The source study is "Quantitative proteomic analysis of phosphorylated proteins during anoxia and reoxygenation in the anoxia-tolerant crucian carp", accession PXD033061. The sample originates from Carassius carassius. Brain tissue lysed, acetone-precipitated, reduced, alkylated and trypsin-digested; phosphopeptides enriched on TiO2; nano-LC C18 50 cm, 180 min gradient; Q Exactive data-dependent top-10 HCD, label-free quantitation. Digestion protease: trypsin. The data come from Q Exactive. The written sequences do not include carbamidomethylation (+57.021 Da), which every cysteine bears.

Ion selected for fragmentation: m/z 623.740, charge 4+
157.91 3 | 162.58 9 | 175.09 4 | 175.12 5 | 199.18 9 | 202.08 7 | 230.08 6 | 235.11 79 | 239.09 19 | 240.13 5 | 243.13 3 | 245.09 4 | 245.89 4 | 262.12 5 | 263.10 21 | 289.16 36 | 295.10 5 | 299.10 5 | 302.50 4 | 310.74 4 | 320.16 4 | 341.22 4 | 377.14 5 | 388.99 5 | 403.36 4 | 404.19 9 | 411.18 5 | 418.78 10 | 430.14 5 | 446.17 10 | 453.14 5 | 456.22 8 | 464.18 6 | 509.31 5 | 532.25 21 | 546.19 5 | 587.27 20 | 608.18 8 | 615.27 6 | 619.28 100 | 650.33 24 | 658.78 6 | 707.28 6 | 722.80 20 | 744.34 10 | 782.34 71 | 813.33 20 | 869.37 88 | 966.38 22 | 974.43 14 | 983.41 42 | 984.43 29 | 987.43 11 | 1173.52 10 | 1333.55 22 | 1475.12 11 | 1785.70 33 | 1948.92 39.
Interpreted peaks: 202.08 (a2); 230.08 (b2); 299.10 (b3-H2O); 430.14 (b4-H2O); 456.22 (y4); 587.27 (y10++); 608.18 (b5); 658.78 (y11-NH3++); 722.80 (y12-H2O++); 744.34 (y6); 813.33 (y13++); 987.43 (y8); 1173.52 (y10); 1333.55 (y11); 1785.70 (y14)
Suggested sequence: NDSMCVCYECSVNECKGHDK
Reliability: strong, 90%
Molecular formula: C96H150N30O38S5 | Calculated mass: 2490.9331 Da | Intensity explained: 20% | Backbone bonds with an ion: 9 of 19 | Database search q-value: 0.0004 | Precursor neutral mass: 2490.931 Da